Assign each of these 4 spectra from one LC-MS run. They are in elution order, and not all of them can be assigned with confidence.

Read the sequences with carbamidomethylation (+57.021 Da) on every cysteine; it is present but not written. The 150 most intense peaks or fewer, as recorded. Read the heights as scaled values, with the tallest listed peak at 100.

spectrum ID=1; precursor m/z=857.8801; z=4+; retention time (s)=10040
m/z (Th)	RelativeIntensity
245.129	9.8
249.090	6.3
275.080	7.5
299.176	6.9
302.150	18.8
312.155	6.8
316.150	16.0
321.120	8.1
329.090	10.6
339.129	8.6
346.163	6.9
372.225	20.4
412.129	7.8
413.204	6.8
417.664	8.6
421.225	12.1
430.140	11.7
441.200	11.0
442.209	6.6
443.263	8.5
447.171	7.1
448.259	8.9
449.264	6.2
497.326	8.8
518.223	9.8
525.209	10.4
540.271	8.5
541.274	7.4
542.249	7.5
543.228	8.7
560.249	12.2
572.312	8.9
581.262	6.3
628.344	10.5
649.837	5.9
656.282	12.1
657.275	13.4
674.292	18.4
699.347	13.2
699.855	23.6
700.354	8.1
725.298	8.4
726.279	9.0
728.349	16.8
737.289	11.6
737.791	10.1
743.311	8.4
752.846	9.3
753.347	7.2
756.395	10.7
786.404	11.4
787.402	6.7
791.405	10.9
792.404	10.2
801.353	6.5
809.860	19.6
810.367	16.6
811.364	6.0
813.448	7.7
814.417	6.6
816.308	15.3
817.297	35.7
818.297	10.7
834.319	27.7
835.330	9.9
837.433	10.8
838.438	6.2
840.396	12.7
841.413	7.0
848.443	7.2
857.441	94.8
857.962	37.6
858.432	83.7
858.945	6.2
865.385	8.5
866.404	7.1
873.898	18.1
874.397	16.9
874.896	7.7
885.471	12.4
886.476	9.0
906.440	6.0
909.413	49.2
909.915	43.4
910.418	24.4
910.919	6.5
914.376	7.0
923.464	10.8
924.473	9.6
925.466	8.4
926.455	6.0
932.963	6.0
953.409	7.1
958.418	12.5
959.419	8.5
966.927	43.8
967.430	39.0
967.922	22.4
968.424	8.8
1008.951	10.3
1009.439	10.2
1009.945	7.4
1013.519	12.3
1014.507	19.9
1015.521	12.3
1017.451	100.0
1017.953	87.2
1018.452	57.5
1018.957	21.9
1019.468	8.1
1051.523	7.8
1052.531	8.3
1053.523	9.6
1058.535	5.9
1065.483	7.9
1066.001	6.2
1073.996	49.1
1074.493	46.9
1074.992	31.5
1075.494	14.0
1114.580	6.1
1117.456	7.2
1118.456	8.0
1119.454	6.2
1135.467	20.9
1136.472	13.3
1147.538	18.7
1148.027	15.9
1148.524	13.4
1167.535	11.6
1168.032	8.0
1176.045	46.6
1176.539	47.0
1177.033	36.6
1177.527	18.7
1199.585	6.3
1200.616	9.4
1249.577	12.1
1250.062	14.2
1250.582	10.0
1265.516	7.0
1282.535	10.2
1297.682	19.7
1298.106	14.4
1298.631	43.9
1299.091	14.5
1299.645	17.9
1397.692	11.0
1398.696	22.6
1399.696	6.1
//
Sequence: QGCTLNCPFGFLTDAQNCEICECRPRPK (0.99)
Modifications: only the fixed ones | Error: -2.2 ppm | Share of listed intensity explained: 54% | Backbone bonds with an ion: 16 of 27 | Organism: Homo sapiens
Assignments: 497.326 [y4], 813.448 [y6], 752.846 [y11 2+], 809.860 [y12 2+], 873.898 [y13 2+], 909.413 [y14 2+], 966.927 [y15 2+], 1017.451 [y16 2+], 1073.996 [y17 2+], 1147.538 [y18 2+], 1176.045 [y19 2+], 1249.577 [y20 2+], 1298.106 [y21 2+], 447.171 [b4], 560.249 [b5], 674.292 [b6], 834.319 [b7], 1135.467 [b10], 1282.535 [b11], 801.353 [y12-NH3 2+], 865.385 [y13-NH3 2+], 958.418 [y15-NH3 2+], 1008.951 [y16-NH3 2+], 1065.483 [y17-NH3 2+], 1167.535 [y19-NH3 2+], 329.090 [b3-NH3], 430.140 [b4-NH3], 542.249 [b5-H2O], 543.228 [b5-NH3], 656.282 [b6-H2O], 657.275 [b6-NH3], 816.308 [b7-H2O], 817.297 [b7-NH3], 1117.456 [b10-H2O], 1118.456 [b10-NH3], 1265.516 [b11-NH3], 245.129 [internal-PF], 275.080 [internal-NC], 302.150 [internal-PFG], 753.347 [y11 2+ M+1], 810.367 [y12 2+ M+1], 818.297 [b7-NH3 M+1], 835.330 [b7 M+1], 874.397 [y13 2+ M+1], 874.896 [y13 2+ M+2], 909.915 [y14 2+ M+1], 910.418 [y14 2+ M+2], 910.919 [y14 2+ M+3], 967.430 [y15 2+ M+1], 1017.953 [y16 2+ M+1], 1018.452 [y16 2+ M+2], 1018.957 [y16 2+ M+3], 1074.493 [y17 2+ M+1], 1074.992 [y17 2+ M+2], 1075.494 [y17 2+ M+3], 1119.454 [b10-NH3 M+1], 1136.472 [b10 M+1], 1168.032 [y19-NH3 2+ M+1], 1176.539 [y19 2+ M+1], 1177.033 [y19 2+ M+2], 1177.527 [y19 2+ M+3]

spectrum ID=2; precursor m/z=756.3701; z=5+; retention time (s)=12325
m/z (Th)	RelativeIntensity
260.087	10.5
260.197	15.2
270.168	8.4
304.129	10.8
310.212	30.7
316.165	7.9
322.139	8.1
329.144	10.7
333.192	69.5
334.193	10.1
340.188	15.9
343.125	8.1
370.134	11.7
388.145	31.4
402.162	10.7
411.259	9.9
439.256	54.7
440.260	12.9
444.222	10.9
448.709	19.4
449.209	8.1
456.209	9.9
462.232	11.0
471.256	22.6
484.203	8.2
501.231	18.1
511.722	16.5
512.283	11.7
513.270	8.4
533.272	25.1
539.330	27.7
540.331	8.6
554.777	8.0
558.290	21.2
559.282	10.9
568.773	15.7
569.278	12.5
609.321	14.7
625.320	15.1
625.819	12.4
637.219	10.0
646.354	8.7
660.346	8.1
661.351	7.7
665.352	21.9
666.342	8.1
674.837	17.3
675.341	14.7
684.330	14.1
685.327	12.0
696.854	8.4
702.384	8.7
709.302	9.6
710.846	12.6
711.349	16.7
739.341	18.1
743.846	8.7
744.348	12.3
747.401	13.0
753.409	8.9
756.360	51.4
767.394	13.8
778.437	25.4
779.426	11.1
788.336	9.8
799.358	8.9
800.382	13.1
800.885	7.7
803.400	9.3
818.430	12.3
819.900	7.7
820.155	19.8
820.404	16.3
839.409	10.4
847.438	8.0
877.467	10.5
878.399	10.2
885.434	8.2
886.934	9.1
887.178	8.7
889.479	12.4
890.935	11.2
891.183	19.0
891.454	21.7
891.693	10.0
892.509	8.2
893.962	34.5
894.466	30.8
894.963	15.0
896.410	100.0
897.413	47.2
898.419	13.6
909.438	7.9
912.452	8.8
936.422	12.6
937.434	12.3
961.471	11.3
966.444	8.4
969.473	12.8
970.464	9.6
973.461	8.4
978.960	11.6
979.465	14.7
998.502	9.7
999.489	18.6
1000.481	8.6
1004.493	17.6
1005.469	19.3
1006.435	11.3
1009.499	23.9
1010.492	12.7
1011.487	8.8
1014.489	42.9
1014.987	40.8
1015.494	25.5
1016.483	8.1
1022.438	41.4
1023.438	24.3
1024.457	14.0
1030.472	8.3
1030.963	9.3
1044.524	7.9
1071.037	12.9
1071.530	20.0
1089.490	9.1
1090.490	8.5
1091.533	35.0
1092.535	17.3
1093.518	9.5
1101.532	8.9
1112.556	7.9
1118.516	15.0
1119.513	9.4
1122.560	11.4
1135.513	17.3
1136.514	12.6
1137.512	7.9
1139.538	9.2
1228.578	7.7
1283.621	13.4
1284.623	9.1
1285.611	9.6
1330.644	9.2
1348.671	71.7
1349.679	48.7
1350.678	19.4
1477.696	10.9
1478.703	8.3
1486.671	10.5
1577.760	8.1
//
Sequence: DTGNIGQERVDTVNHLADELINSGHSDAATIAEWK isolated at M+1 (0.90)
Modifications: none | Share of listed intensity explained: 26% | Backbone bonds with an ion: 19 of 34 | Organism: Homo sapiens
Assignments: 333.192 [y2], 462.232 [y3], 533.272 [y4], 646.354 [y5], 747.401 [y6], 818.430 [y7], 889.479 [y8], 1004.493 [y9], 1091.533 [y10], 1228.578 [y11], 1285.611 [y12], 1486.671 [y14], 743.846 [y14 2+], 800.382 [y15 2+], 978.960 [y18 2+], 1014.489 [y19 2+], 1071.037 [y20 2+], 1139.538 [y21 2+], 388.145 [b4], 501.231 [b5], 316.165 [y2-NH3], 444.222 [y3-H2O], 912.452 [y17-H2O 2+], 970.464 [y18-NH3 2+], 1005.469 [y19-H2O 2+], 370.134 [b4-H2O], 484.203 [b5-NH3], 684.330 [b13-H2O 2+], 1024.457 [b19-NH3 2+], 334.193 [y2 M+1], 744.348 [y14 2+ M+1], 800.885 [y15 2+ M+1], 979.465 [y18 2+ M+1], 1014.987 [y19 2+ M+1], 1015.494 [y19 2+ M+2], 1071.530 [y20 2+ M+1], 1092.535 [y10 M+1]

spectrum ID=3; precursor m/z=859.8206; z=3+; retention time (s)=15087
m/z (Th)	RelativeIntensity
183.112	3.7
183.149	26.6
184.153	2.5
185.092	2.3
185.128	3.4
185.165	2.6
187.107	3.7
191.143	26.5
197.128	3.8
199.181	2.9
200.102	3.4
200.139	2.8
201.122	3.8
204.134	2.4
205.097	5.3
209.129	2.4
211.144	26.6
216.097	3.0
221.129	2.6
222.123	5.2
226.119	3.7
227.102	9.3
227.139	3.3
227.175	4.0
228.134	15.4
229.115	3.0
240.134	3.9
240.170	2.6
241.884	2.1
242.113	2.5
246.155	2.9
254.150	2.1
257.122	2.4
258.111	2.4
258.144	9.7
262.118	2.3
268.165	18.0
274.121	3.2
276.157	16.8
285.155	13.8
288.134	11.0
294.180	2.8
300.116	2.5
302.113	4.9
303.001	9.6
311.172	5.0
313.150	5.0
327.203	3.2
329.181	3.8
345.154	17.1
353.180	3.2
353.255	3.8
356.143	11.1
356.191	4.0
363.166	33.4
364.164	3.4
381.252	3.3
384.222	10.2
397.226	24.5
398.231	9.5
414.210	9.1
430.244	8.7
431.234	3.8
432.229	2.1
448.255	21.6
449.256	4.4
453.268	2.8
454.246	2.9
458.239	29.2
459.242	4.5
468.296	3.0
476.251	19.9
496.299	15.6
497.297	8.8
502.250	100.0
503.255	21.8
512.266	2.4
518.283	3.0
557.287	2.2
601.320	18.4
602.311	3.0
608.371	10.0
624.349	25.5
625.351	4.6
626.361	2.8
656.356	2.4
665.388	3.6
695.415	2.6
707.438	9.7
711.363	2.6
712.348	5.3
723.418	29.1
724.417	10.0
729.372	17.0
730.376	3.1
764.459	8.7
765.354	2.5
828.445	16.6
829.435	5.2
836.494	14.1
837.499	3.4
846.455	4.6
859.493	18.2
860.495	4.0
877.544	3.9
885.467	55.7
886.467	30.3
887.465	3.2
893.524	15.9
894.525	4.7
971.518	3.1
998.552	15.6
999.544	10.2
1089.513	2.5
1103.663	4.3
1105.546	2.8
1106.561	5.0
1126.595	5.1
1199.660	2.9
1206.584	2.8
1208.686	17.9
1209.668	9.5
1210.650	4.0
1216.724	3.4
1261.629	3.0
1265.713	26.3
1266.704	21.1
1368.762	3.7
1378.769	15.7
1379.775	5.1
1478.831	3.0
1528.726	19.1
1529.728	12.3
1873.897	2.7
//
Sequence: GTFGIPLWVQVLGPLIGVQVPEEK isolated at M+1 (0.85)
Modifications: none | Share of listed intensity explained: 62% | Backbone bonds with an ion: 11 of 23 | Organism: Homo sapiens
Assignments: 276.157 [y2], 502.250 [y4], 601.320 [y5], 729.372 [y6], 828.445 [y7], 885.467 [y8], 998.552 [y9], 1208.686 [y11], 1265.713 [y12], 363.166 [b4], 476.251 [b5], 1368.762 [b13], 258.144 [y2-H2O], 711.363 [y6-H2O], 712.348 [y6-NH3], 356.191 [y6-H2O 2+], 624.349 [y12-H2O 2+], 288.134 [b3-H2O], 345.154 [b4-H2O], 458.239 [b5-H2O], 448.255 [a5], 183.149 [internal-IP-CO], 197.128 [internal-VP], 199.181 [internal-LI-CO], 200.139 [internal-VQ-CO], 205.097 [internal-FG], 211.144 [internal-IP], 227.102 [internal-PE], 227.175 [internal-LI], 228.134 [internal-VQ], 268.165 [internal-GIP], 285.155 [internal-GVQ], 327.203 [internal-VQV], 356.143 [internal-PEE], 381.252 [internal-GIPL], 384.222 [internal-GVQV], 397.226 [internal-PLW], 723.418 [internal-PLWVQV], 184.153 [internal-IP-CO M+1], 398.231 [internal-PLW M+1], 449.256 [a5 M+1], 459.242 [b5-H2O M+1], 503.255 [y4 M+1], 724.417 [internal-PLWVQV M+1], 730.376 [y6 M+1], 886.467 [y8 M+1], 887.465 [y8 M+2]

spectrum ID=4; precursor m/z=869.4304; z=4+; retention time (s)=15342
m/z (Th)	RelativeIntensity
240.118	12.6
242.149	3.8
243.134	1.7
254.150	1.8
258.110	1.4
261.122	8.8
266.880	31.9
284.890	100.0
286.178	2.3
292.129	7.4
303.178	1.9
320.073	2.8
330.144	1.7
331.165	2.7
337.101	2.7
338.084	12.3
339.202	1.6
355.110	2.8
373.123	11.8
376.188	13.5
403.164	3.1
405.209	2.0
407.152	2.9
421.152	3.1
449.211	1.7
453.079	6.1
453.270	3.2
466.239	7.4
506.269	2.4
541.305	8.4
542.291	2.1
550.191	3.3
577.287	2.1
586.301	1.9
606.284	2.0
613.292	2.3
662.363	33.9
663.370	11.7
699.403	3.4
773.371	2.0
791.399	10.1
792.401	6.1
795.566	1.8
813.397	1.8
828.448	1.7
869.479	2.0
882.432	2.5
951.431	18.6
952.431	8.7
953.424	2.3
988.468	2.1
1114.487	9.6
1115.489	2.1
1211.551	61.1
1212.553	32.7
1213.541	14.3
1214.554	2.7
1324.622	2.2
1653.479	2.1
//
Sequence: DLFPLLECLSSVATALQ[+0.9840]SGFLPYCEPVYQR (0.70); DLFPLLECLSSVATALQSGFLPYCEPVYQR isolated at M+1 (0.15)
A deamidated peptide is hard to tell from a heavier isotope of the unmodified one.
Assignments for the leading candidate: 303.178 [y2], 466.239 [y3], 662.363 [y5], 791.399 [y6], 951.431 [y7], 1114.487 [y8], 1211.551 [y9], 606.284 [y9 2+], 1324.622 [y10], 376.188 [b3], 699.403 [b6], 828.448 [b7], 988.468 [b8], 449.211 [y3-NH3], 292.129 [internal-SGF], 403.164 [internal-LEC], 405.209 [internal-SGFL], 421.152 [internal-PYC], 453.270 [internal-PLLE], 550.191 [internal-PYCE], 663.370 [y5 M+1], 792.401 [y6 M+1], 952.431 [y7 M+1], 1115.489 [y8 M+1], 1212.553 [y9 M+1]

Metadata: Organism(s): Homo sapiens. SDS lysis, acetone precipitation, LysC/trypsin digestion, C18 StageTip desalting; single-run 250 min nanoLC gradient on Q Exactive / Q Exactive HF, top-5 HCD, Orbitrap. Sample details: material: cell line; strain: JHOS2. Protease for the digest: trypsin. Fragmentation mode: HCD.